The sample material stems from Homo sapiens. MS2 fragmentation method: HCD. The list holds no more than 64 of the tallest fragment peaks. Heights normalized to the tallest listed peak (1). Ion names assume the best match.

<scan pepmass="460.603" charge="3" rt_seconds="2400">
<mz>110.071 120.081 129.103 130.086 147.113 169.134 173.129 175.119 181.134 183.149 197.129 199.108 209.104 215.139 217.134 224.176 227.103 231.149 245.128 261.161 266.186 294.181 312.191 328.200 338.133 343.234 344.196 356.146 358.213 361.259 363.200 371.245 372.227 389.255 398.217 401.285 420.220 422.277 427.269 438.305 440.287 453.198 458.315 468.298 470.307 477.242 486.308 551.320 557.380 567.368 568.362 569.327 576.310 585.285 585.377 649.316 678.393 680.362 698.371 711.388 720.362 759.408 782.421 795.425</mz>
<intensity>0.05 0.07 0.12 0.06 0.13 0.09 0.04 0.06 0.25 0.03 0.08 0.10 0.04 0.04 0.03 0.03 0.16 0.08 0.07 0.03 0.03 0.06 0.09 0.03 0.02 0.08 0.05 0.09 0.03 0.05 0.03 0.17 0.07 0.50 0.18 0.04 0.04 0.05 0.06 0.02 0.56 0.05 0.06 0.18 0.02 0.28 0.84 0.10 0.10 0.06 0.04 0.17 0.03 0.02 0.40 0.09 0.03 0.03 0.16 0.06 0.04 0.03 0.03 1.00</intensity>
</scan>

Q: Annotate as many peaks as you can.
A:
- 147.11: y1
- 343.23: y3
- 440.29: y4
- 569.33: y5
- 698.37: y6
- 795.43: y7
- 398.22: y7^2+
- 389.26: b3
- 486.31: b4
- 585.38: b5
- 129.10: y1-18
- 130.09: y1-17
- 422.28: y4-18
- 551.32: y5-18
- 680.36: y6-18
- 224.18: b2-18
- 371.25: b3-18
- 372.23: b3-17
- 468.30: b4-18
- 567.37: b5-18
- 361.26: a3
- 458.32: a4
- 557.38: a5
- 169.13: int. PV-28
- 197.13: int. PV
- 199.11: int. PE-28
- 217.13: int. FP-28
- 227.10: int. PE
- 245.13: int. FP
- 261.16: int. IF
- 294.18: int. PVP
- 338.13: int. PEE-18
- 344.20: int. FPV
- 356.15: int. PEE
- 358.21: int. IFP
- 453.20: int. PEEP
- 649.32: int. PVPEEP
- 120.08: immonium F

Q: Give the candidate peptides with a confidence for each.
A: KIFPVPEEPPVK
Reliability: 99%
Next best: none found